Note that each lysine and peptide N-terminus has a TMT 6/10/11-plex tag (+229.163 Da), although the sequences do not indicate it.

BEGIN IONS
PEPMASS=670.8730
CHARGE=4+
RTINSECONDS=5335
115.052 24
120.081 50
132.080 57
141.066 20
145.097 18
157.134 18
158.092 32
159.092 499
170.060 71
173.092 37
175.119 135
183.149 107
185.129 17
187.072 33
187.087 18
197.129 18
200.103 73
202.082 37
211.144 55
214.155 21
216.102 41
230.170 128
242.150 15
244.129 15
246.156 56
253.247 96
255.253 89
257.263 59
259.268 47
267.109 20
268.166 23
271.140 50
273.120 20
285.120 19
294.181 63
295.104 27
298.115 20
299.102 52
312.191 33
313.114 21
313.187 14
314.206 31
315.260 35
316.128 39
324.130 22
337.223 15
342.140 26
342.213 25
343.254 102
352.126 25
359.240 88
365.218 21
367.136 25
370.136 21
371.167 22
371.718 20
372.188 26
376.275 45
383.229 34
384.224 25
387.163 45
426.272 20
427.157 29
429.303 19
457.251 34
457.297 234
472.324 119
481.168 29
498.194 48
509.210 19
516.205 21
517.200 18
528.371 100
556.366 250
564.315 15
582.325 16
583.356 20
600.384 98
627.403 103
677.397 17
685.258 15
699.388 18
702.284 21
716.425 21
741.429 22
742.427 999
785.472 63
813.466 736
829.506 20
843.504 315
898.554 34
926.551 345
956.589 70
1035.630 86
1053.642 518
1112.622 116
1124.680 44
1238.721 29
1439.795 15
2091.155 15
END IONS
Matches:
#1 LNVADAIWEGGSNAPLTAAQILAR (confident)
Error: +3.1 ppm; Share of listed intensity explained: 81%; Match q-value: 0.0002; Protein: Caffeic acid 3-O-methyltransferase (KIW84_010055, A0A9D4YJV1); Position in protein: 34-57; Measured neutral mass: 2679.463 Da; Stretches of unproven order: G10-S12, T17-A19
Annotated peaks: 175.12 y1, 246.16 y2, 359.24 y3, 472.32 y4, 600.38 y5, 843.50 y8, 956.59 y9, 1053.64 y10, 1124.68 y11, 1238.72 y12, 1439.80 y15, 343.25 b1, 457.30 b2, 556.37 b3, 627.40 b4, 742.43 b5, 813.47 b6, 926.55 b7, 1112.62 b8, 158.09 y1-NH3, 342.21 y3-NH3, 583.36 y5-NH3, 1035.63 y10-H2O, 315.26 a1, 429.30 a2, 528.37 a3, 785.47 a6, 898.55 a7, 115.05 GG internal, 145.10 TA-CO internal, 157.13 AI-CO internal, 173.09 TA internal, 183.15 PL-CO internal, 185.13 AI internal, 187.07 AD internal, 200.10 AQ internal, 202.08 SN internal, 211.14 PL internal, 214.16 QI-CO internal, 242.15 QI internal, 244.13 TAA internal, 271.14 AAQ internal, 273.12 SNA internal, 294.18 PLT-H2O internal, 312.19 PLT internal, 313.19 AQI internal, 316.13 WE internal, 372.19 TAAQ internal, 383.23 APLT internal, 384.22 AAQI internal, 426.27 AQIL internal, 582.33 PLTAAQ internal, 159.09 imm W, 230.17 intact tag

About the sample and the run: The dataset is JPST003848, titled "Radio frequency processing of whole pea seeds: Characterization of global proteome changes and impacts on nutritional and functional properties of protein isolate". Organism of origin: Lathyrus oleraceus subsp. oleraceus. Sample details: material: seed protein isolate. The protein sample was treated with trypsin for digestion. Instrument used: Q Exactive.